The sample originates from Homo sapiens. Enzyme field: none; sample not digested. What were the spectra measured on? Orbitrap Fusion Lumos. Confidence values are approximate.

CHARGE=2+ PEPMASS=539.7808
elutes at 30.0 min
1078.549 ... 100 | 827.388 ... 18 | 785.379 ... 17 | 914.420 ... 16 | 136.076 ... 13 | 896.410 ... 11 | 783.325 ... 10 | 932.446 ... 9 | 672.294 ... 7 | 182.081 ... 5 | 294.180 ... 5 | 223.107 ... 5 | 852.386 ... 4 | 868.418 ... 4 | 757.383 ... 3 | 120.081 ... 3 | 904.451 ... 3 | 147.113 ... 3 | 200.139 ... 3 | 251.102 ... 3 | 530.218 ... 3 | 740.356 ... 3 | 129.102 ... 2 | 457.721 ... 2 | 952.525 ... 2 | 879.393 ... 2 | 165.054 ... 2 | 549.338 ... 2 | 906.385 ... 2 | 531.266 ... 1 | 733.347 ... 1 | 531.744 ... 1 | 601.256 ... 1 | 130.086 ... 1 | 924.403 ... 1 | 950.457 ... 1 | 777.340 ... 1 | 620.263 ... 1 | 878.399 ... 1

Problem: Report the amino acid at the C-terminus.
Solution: K, that is, lysine.

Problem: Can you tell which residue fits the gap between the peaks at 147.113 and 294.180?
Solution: Delta = 147.067; match: phenylalanine (F) (residue mass 147.068).

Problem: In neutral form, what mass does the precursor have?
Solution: The expression (m/z − 1.00728) × 2 evaluates to 1077.547 Da.

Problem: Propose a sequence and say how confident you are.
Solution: REEDAALFK (very strong)

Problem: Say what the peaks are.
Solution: immonium F = 120.081 | y1-H2O = 129.102 | y1-NH3 = 130.086 | y1 = 147.113 | y2 = 294.180 | b8-H2O²⁺ = 457.721 | b4 = 530.218 | precursor-NH3²⁺ = 531.266 | y5 = 549.338 | b5 = 601.256 | b6 = 672.294 | a7 = 757.383 | b7 = 785.379 | a8 = 904.451 | b8 = 932.446 | precursor = 1078.549

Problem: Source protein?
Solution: Interferon regulatory factor 4 (IRF4, Q15306), residues 64 to 72.

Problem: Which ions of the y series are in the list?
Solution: y1, y2 and y5.

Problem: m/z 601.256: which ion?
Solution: It is b5 at m/z 601.256: the first 5 residues (REEDA), charge 1+.

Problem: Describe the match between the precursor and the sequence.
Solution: Since the calculated m/z is 539.7800, the error works out to +1.5 ppm.